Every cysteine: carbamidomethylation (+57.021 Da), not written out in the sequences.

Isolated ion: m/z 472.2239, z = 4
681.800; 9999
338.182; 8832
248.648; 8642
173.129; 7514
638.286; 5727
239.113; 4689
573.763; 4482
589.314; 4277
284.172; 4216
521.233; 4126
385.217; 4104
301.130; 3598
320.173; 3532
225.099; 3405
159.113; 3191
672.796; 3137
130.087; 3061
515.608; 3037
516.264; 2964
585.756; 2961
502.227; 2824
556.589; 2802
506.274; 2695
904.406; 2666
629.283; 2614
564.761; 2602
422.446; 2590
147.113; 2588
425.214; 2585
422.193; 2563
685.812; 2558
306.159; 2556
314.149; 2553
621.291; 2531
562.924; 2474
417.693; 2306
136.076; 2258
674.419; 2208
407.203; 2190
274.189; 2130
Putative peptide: SLHSVSEERTDEMTHK
Probability: 0.99
Formula: C76H124N24O30S
Monoisotopic mass: 1884.8636 Da
Precursor error: +1.5 ppm
Matched intensity: 68%
Cleavages seen: 11 of 15
From protein: Protein ELYS (AHCTF1, Q8WYP5)
Protein positions: 2060-2075
Protein's organism: Homo sapiens
Observed mass: 1884.866 Da
Annotated peaks:
y1+: 147.113
y2+: 284.172
y3+: 385.217
y4+: 516.264
y9++: 573.763
y10++: 638.286
y11++: 681.800
y14++++: 422.193
b3+: 338.182
b4+: 425.214
b6++: 306.159
b11++: 621.291
b12++: 685.812
y1-NH3+: 130.087
y5-H2O++: 314.149
y9-H2O++: 564.761
y10-H2O++: 629.283
y11-H2O++: 672.796
b3-H2O+: 320.173
b4-H2O+: 407.203
b5-H2O+: 506.274
a2+: 173.129
int HS: 225.099
int TH: 239.113
int SEER: 502.227
y14++++ isotope: 422.446

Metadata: The material is from Homo sapiens. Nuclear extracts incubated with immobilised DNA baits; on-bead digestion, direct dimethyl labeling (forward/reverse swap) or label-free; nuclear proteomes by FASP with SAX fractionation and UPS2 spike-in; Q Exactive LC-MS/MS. The sample: method: label-free. For digestion, trypsin was used. Frag. method: HCD.